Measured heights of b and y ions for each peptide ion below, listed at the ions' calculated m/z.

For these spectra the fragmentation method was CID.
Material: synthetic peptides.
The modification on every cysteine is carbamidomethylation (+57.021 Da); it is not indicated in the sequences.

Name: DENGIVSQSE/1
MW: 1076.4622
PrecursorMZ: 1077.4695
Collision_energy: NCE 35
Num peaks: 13
363.151 2 y3
416.141 9 b4
450.183 8 y4
529.225 25 b5
549.251 49 y5
628.294 81 b6
662.336 5 y6
715.326 22 b7
719.357 13 y7
833.400 28 y8
843.384 96 b8
930.416 100 b9
962.443 2 y9

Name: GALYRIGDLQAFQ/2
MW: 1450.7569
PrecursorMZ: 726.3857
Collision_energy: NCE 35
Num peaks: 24
242.150 1 b3
294.145 4 y2
365.182 4 y3
405.213 1 b4
493.241 8 y4
544.298 3 b10^2
561.314 12 b5
579.817 26 b11^2
605.814 4 y10^2
606.325 5 y5
653.351 100 b12^2
662.356 13 y11^2
674.398 15 b6
697.875 6 y12^2
731.420 4 b7
778.373 4 y7
846.447 10 b8
891.457 8 y8
959.531 21 b9
1047.558 4 y9
1087.589 28 b10
1158.627 24 b11
1210.621 2 y10
1305.695 14 b12

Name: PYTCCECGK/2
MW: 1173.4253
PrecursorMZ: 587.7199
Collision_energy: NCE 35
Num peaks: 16
204.134 3 y2
261.123 19 b2
362.171 8 b3
364.165 12 y3
457.662 2 y7^2
493.208 4 y4
522.202 3 b4
539.194 6 y8^2
653.238 11 y5
682.232 1 b5
811.275 5 b6
813.269 24 y6
914.316 100 y7
971.306 4 b7
1028.327 3 b8
1077.380 14 y8

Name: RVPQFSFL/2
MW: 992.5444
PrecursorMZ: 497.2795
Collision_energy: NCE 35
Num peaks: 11
256.177 40 b2
279.170 71 y2
358.198 11 b6^2
366.202 29 y3
431.732 86 b7^2
481.288 37 b4
513.271 26 y4
628.357 46 b5
715.389 97 b6
738.382 54 y6
862.457 100 b7

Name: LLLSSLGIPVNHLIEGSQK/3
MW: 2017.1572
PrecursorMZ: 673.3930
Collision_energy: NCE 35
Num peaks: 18
227.175 8 b2
340.259 3 b3
419.225 1 y4
427.292 3 b4
514.324 4 b5
548.267 1 y5
611.333 42 y11^2
627.408 13 b6
661.352 9 y6
684.429 1 b7
696.386 73 y13^2
752.928 20 y14^2
796.444 22 y15^2
797.513 10 b8
839.960 48 y16^2
896.502 100 y17^2
953.044 5 y18^2
1221.659 2 y11

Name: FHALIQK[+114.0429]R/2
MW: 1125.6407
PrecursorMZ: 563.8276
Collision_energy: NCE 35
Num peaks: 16
175.119 3 y1
285.135 67 b2
356.172 35 b3
417.257 8 y2
421.764 2 y6^2
469.256 16 b4
476.772 2 b7^2
490.293 32 y7^2
545.315 51 y3
582.340 16 b5
658.399 28 y4
710.398 4 b6
771.484 36 y5
842.521 100 y6
952.536 4 b7
979.580 2 y7

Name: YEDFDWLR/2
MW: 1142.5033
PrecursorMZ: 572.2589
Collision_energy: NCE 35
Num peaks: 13
175.119 3 y1
288.203 5 y2
293.113 31 b2
408.140 14 b3
474.282 15 y3
555.209 7 b4
589.309 16 y4
670.235 8 b5
736.378 17 y5
851.405 100 y6
856.315 4 b6
969.399 4 b7
980.447 7 y7